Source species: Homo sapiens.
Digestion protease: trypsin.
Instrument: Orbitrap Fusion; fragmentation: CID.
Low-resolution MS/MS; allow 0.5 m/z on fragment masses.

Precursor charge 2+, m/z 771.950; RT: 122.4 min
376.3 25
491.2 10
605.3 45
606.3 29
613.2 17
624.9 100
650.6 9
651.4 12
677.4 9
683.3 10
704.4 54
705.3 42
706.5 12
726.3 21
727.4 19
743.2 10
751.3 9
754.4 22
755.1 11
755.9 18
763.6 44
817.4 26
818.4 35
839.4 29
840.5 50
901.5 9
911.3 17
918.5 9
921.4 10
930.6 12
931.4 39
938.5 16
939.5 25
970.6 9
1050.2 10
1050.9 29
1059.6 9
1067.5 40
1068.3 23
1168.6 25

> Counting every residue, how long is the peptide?
11 residues in total.

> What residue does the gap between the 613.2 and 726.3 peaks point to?
Gap of 113.1 observed, consistent with residue mass 113.1 for leucine or isoleucine (L/I).

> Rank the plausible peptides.
IEELQLIVNDK(tmt)
Match probability: 99%
Lower-ranked matches: nothing close

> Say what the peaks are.
704.4: y(4), 605.3: y(3), 839.4: b(7), 817.4: y(5), 376.3: y(1), 726.3: b(6), 613.2: b(5), 938.5: b(8), 930.6: y(6), 491.2: y(2)

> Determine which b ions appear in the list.
b5, b6, b7 and b8.

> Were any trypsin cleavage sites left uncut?
Missed cleavages: none.